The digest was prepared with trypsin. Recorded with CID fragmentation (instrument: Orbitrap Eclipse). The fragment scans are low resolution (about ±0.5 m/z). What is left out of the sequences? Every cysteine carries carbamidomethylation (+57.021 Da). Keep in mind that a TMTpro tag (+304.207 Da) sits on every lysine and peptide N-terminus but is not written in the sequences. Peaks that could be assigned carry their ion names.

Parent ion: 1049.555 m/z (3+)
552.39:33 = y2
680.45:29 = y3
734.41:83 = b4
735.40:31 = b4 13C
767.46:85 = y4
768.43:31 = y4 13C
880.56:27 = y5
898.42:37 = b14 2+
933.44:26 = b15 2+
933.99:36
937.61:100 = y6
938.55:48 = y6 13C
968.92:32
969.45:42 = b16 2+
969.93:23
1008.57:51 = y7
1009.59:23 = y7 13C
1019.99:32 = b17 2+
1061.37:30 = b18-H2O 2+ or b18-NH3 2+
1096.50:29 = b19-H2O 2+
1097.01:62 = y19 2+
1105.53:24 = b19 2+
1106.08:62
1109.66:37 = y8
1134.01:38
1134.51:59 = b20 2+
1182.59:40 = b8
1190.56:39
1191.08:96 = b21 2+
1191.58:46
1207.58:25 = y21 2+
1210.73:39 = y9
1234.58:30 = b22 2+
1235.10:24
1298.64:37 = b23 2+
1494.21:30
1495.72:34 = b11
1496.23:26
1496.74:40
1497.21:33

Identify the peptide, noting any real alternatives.
TGRDGYVEPSEIGEAATTAGLSQTK
Estimated confidence: secure, 99%